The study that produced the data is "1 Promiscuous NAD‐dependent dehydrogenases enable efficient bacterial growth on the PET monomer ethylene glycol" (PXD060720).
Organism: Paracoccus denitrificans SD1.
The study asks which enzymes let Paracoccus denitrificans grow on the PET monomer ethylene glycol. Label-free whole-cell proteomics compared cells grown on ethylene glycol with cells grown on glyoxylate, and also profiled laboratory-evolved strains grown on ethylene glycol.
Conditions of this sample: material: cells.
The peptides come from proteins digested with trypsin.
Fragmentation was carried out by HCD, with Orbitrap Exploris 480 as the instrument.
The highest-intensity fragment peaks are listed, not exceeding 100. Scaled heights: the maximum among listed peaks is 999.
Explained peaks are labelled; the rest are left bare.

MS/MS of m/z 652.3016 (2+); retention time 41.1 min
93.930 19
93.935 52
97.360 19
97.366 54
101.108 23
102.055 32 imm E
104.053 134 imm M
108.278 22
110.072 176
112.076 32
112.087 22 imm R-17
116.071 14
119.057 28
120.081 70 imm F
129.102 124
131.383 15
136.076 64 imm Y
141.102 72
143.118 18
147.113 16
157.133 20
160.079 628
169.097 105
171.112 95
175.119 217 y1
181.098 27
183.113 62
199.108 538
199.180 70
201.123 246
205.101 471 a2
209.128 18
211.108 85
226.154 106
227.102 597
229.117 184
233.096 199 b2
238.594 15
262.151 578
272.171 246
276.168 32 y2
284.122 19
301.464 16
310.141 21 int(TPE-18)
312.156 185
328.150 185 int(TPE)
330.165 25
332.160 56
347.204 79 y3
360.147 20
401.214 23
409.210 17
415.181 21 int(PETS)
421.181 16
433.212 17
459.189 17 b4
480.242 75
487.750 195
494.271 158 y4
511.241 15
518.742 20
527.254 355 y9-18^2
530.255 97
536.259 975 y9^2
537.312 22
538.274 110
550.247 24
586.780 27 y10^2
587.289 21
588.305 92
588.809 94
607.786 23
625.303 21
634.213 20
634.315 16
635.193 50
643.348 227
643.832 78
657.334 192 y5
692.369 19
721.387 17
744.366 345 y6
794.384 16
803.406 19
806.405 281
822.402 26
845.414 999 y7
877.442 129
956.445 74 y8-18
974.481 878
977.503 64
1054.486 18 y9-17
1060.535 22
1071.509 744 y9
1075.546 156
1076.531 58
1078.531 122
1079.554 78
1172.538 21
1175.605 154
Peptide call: MTPETSYFATR
Posterior probability: 0.99
Close rivals: none
Elemental formula: C57H86N14O19S
Monoisotopic mass: 1302.5914 Da
Error: -2.1 ppm
Cleavages seen: 9 of 10
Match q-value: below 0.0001
Protein: L-ornithine N(alpha)-acyltransferase (Pden_4506, A1BAM6)
Residues: 1-11
Protein's organism: Paracoccus denitrificans
Observed mass: 1302.589 Da
Order not fixed by the main ion series: P3-E4
Likely also present: EVTPAYLEEPR [z=2] - b2 229.117, y2 272.171, b3 330.165, y3 401.214, y4 530.255, y6 806.405, y7 877.442, y9 1075.546